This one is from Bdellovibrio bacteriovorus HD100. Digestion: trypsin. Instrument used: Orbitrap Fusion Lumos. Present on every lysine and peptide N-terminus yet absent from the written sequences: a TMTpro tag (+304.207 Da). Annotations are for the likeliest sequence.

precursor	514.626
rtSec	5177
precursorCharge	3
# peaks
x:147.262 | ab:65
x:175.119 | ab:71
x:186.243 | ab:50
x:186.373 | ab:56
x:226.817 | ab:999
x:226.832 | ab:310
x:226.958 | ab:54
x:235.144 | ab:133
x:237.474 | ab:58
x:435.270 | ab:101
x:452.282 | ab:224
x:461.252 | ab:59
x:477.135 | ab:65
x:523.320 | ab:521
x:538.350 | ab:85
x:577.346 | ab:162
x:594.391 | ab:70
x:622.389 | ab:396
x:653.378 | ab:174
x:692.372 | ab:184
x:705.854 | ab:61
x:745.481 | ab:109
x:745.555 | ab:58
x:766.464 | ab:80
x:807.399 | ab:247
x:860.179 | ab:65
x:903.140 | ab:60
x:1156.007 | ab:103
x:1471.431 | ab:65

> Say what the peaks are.
mz,ion
175.12,y1 +R
435.27,y3 +FL
577.35,y5 +AA
692.37,y6 +D
807.40,y7 +D
452.28,b1 +F
523.32,b2 +A
622.39,b3 +V
594.39,a3

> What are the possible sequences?
FAVIDDAAFLR
How sure: 99%

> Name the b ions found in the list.
b1, b2 and b3.

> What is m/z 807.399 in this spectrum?
m/z 807.399 is due to y7, that is, the last 7 residues (DDAAFLR), charge 1+.

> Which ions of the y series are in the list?
y1, y3, y5, y6 and y7.

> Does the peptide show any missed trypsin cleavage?
No.